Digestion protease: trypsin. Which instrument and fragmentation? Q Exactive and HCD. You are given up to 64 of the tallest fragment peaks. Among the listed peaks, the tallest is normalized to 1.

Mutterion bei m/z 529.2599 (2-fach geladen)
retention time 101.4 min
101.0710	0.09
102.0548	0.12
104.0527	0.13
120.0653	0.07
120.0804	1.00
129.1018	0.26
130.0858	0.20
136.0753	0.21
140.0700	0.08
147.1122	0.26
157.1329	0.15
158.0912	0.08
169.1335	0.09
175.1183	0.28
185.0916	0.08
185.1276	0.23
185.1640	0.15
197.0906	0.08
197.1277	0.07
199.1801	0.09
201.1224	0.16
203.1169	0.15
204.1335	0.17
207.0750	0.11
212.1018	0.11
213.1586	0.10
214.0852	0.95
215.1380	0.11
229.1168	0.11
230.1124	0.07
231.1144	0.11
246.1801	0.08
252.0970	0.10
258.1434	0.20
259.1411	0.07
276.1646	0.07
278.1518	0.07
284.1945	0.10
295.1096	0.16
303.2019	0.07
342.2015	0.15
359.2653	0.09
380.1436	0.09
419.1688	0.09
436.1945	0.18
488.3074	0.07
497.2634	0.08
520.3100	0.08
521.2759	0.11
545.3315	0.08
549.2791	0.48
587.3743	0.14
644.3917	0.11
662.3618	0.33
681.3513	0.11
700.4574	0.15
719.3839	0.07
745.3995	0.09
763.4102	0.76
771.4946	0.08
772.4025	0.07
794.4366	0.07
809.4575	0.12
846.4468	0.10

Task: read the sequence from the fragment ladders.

Precursor neutral mass is 1056.505 Da (m/z 529.2599, charge state 2+).

The y-ion series, read from the C-terminus, with a start of 19.018 (water plus a proton):
y1 175.1183: +156.1005 = R
y2 276.1646: +101.0463 = T
y3 436.1945: +160.0299 = C(+57.02)
y4 549.2791: +113.0846 = L/I
y5 662.3618: +113.0827 = L/I
y6 763.4102: +101.0484 = T
The gap from the last y ion to the whole peptide (MH+) is 294.10, which corresponds to a gap, perhaps F + M(+15.99), or M + Y

The steps fix [294.10]TLLC(+57.02)TR, where a mass stands for residues that they leave open. Leu and Ile weigh the same, so both are written L.

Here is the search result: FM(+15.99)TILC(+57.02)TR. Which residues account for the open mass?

The gap of 294.10 is FM(+15.99), calculated 294.104.
Its calculated mass is 1056.510 Da, and the precursor gives 1056.505.

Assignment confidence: firm
Fragment assignments: {"104.0527": "Imm-M", "120.0804": "Imm-F", "158.0912": "y1-NH3", "175.1183": "y1", "259.1411": "y2-NH3", "276.1646": "y2", "295.1096": "b2", "419.1688": "y3-NH3", "436.1945": "y3", "497.2634": "prec-CH4SO^2", "549.2791": "y4", "662.3618": "y5", "745.3995": "y6-H2O", "763.4102": "y6", "846.4468": "y7-CH4SO"}